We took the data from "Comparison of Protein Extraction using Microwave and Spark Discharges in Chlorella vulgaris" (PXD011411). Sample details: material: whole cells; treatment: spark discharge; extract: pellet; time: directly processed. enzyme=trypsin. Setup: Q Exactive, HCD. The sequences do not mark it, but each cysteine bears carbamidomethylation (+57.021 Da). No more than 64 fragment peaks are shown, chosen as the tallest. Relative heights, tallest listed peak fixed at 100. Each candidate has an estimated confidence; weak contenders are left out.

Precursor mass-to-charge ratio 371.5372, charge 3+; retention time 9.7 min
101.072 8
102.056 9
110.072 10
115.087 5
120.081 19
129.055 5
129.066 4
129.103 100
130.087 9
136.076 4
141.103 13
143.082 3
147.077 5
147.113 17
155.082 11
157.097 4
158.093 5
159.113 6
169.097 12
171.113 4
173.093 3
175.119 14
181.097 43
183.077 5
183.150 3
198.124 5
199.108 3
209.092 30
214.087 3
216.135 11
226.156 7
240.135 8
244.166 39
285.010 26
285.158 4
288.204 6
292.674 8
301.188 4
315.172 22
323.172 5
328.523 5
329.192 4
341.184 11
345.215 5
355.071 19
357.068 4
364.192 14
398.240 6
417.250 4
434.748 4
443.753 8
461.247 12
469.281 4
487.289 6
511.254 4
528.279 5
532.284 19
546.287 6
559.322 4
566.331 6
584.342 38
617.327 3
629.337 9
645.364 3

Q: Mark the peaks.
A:
147.113	y1 +K
244.166	y2 +P
345.215	y3 +T
487.289	y5 +AA
584.342	y6 +P
292.674	y6²⁺
443.753	y9²⁺ +SSK
328.523	y10³⁺ +P
129.103	y1-H2O
130.087	y1-NH3
226.156	y2-H2O
398.240	y4-H2O
469.281	y5-H2O
566.331	y6-H2O
434.748	y9-H2O²⁺
209.092	b2-H2O
511.254	b5-H2O
102.056	a1
199.108	a2
240.135	int. PAA
341.184	int. PAAT

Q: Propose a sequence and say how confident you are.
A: EPSSKPAATPK
Est. probability: 99%
Next best: none in contention